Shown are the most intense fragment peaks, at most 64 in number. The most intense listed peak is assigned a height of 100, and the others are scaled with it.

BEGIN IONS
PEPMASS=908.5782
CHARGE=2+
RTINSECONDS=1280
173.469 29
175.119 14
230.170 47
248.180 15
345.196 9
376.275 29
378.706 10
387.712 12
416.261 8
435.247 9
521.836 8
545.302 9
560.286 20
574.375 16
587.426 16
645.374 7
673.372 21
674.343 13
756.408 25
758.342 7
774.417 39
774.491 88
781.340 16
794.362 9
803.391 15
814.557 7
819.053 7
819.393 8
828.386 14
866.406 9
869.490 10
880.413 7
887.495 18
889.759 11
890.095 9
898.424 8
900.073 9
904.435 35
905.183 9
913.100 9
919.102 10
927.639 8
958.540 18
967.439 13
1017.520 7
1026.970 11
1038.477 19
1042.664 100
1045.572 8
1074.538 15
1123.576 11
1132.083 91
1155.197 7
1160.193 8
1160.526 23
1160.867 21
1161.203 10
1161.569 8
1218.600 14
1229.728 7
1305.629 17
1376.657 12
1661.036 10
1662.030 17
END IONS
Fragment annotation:
m/z 376.275: y1 +K[TMT6plex]
m/z 774.491: y5
m/z 1229.728: y9
m/z 587.426: b1 +[TMT6plex]-K[TMT6plex]
m/z 814.557: b3 +LN
m/z 927.639: b4 +L
m/z 1042.664: b5 +D
m/z 521.836: b5(2+)
m/z 900.073: p-NH3(2+)
m/z 230.170: cleaved tag
First choice: [TMT6plex]-K[TMT6plex]LNLDPSTIK[TMT6plex] (confidence 0.99)
Mods: a TMT 6/10/11-plex tag on the N-terminus, a TMT 6/10/11-plex tag on K1 and a TMT 6/10/11-plex tag on K10
Monoisotopic mass: 1815.1438 Da
Mass error: -1.1 ppm
Bonds covered: 5 of 9
Protein match: NAD-specific glutamate dehydrogenase (CTHT_0027020, G0S6V6)
Residues the ladder does not order: L2-N3, P6-I9

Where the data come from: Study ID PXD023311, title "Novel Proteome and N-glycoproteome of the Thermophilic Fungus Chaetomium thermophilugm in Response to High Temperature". The specimen is from Thermochaetoides thermophila. Conditions of this sample: strain: CGMCC 3.17990; material: mycelium; medium: CCM medium; time: 3 days growth; temperature: 30, 50 and 55 °C mixed in one TMT set; fraction: 3. enzyme=trypsin. Spectra were recorded on Q Exactive Plus using HCD fragmentation.